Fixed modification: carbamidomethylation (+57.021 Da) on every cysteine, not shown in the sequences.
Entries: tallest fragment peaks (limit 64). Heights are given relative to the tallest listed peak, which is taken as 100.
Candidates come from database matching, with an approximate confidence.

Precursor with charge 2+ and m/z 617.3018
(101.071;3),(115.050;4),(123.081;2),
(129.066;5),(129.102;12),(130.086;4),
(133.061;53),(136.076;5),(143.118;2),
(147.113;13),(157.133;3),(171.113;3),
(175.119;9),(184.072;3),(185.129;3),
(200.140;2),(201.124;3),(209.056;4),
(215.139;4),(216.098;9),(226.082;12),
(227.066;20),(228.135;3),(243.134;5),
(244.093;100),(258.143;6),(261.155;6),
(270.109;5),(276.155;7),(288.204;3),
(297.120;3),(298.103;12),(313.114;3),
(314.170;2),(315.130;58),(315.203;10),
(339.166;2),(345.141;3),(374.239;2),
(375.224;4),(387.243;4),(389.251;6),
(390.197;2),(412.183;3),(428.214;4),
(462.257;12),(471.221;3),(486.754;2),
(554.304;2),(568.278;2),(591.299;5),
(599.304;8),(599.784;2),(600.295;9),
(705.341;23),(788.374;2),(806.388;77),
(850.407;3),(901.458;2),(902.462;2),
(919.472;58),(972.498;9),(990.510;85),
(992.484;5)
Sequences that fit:
- DQALTNESVEK [near certain]
Mods: none; Molecular formula: C50H84N14O22; Intensity explained: 75%; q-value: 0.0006; Observed mass: 1232.589 Da; Order not shown by the fragments: D1-Q2
Interpreted peaks: 101.071 imm Q, 129.102 y1-H2O+, 130.086 y1-NH3+, 147.113 y1+, 157.133 internal AL-CO, 185.129 internal AL, 215.139 internal LT, 216.098 a2+, 226.082 b2-H2O+, 227.066 b2-NH3+, 244.093 b2+, 258.143 y2-H2O+, 276.155 y2+, 297.120 b3-H2O+, 298.103 b3-NH3+, 315.130 b3+, 345.141 internal TNE, 375.224 y3+, 428.214 b4+, 462.257 y4+, 486.754 y9-H2O++, 591.299 y5+, 705.341 y6+, 788.374 y7-H2O+, 806.388 y7+, 901.458 y8-H2O+, 902.462 y8-H2O+ iso1, 919.472 y8+, 972.498 y9-H2O+, 990.510 y9+

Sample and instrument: Species sampled: Nicotiana benthamiana. Formaldehyde-fixed leaves; FANS then FAPS of CoilinA-GFP particles, ultracentrifugation; or TurboID biotin labelling with streptavidin enrichment. SDS-PAGE in-gel digestion, C18 StageTips; nanoLC-MS/MS on Exploris 480 (top20 HCD) or Q Exactive HF (top7). Recorded for this sample: material: leaf nuclear fractions and isolated Cajal bodies; extract: fluorescence-activated sorted nuclei and particles, crosslink reversed; method: label-free, Orbitrap Exploris 480, top20 HCD; pooled peak list. Digestion enzyme: trypsin. Where isotope peaks gave a fragment's charge, it was converted to its singly charged m/z.